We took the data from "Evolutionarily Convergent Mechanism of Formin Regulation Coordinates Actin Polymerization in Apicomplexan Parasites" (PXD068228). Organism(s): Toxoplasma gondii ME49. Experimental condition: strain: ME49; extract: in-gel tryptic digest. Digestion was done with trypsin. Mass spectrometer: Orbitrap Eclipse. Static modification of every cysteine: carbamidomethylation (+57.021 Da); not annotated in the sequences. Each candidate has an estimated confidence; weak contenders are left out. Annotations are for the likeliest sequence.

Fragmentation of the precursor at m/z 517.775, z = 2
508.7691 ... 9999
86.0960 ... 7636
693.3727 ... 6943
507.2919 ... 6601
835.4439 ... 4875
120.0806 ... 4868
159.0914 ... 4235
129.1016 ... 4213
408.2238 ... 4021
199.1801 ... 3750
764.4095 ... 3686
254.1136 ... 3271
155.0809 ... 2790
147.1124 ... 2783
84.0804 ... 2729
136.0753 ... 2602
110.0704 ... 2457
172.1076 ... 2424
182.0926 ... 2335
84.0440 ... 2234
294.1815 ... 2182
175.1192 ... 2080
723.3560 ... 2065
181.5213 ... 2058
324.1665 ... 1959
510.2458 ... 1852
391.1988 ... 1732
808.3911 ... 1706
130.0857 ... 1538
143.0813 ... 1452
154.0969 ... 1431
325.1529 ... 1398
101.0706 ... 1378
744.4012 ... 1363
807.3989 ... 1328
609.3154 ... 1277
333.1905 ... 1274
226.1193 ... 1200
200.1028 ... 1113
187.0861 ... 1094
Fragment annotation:
m/z 84.0440: immonium Q-17
m/z 84.0804: immonium K-17
m/z 101.0706: a1
m/z 120.0806: immonium F
m/z 129.1016: y1-18
m/z 130.0857: y1-17
m/z 143.0813: internal AA
m/z 147.1124: y1
m/z 159.0914: immonium W
m/z 172.1076: a2
m/z 182.0926: b2-18
m/z 200.1028: b2
m/z 254.1136: b3-17
m/z 294.1815: y2
m/z 324.1665: b4-18
m/z 325.1529: b4-17
m/z 391.1988: y3-17
m/z 408.2238: y3
m/z 507.2919: y4
m/z 508.7691: precursor-18^2
m/z 510.2458: b5-18
m/z 609.3154: b6-18
m/z 693.3727: y5
m/z 723.3560: b7-18
m/z 764.4095: y6
m/z 835.4439: y7
Shortlist:
- QAAAWVNFK - firm
Formula: C49H71N13O12
Calculated monoisotopic mass: 1033.5345 Da
Share of listed intensity explained: 72%
Backbone bonds with an ion: 7 of 8
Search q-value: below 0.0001
Taxon: Toxoplasma gondii